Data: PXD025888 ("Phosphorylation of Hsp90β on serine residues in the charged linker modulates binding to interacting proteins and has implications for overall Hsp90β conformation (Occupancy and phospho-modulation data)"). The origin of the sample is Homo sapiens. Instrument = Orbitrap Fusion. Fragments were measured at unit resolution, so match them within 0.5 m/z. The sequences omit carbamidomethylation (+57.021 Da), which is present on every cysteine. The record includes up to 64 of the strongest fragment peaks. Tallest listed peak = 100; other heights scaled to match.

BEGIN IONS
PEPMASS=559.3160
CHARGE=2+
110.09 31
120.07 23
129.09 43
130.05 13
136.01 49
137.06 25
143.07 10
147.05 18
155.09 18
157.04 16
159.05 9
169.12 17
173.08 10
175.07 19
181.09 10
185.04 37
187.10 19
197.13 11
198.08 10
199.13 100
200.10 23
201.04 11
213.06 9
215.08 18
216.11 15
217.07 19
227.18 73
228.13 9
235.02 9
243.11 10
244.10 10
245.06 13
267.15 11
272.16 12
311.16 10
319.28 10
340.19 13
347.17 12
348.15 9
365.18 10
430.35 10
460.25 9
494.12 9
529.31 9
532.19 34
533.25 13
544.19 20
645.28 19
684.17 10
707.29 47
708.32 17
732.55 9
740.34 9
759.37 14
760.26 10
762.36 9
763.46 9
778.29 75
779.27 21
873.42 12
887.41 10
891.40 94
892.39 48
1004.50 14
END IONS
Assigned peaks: {"185.04": "y1", "544.19": "y5", "707.29": "y6", "778.29": "y7", "891.40": "y8", "1004.50": "y9", "227.18": "b2", "340.19": "b3", "873.42": "y8-H2O", "199.13": "a2", "136.01": "immonium Y", "708.32": "y6 isotope", "779.27": "y7 isotope", "892.39": "y8 isotope"}
Interpretation: LLLAYNSSAR[+10.0083] (0.99)
Mods: a heavy SILAC label on R10; Molecular formula: C43[13C]6H82N10[15N]4O15; Share of listed intensity explained: 47%; Backbone bonds with an ion: 6 of 9; Source protein: Integrator complex subunit 4 (INTS4, Q96HW7); Location: 913-922; Precursor neutral mass: 1116.617 Da; Residues the ladder does not order: N6-A9